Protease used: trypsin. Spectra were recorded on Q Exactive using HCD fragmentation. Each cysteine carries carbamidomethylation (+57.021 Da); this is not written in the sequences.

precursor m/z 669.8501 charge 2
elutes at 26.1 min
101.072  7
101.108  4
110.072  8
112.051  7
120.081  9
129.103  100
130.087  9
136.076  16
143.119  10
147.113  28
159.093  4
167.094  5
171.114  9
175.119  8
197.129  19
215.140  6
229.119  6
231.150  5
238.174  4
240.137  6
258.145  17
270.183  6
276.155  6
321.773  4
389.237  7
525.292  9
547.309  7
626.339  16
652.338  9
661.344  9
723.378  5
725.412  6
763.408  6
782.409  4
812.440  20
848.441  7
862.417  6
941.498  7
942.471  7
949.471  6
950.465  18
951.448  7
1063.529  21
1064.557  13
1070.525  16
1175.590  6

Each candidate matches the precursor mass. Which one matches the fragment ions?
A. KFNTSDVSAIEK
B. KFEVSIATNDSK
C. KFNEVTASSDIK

KFNTSDVSAIEK, choice A.

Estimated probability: 0.99
Ions assigned: 101.108 = a(1); 120.081 = imm. F; 129.103 = y(1)-H2O; 130.087 = y(1)-NH3; 147.113 = y(1); 258.145 = y(2)-H2O; 276.155 = y(2); 389.237 = y(3); 547.309 = y(5); 661.344 = precursor-NH3++; 848.441 = y(8); 949.471 = y(9); 950.465 = b(9); 1063.529 = b(10)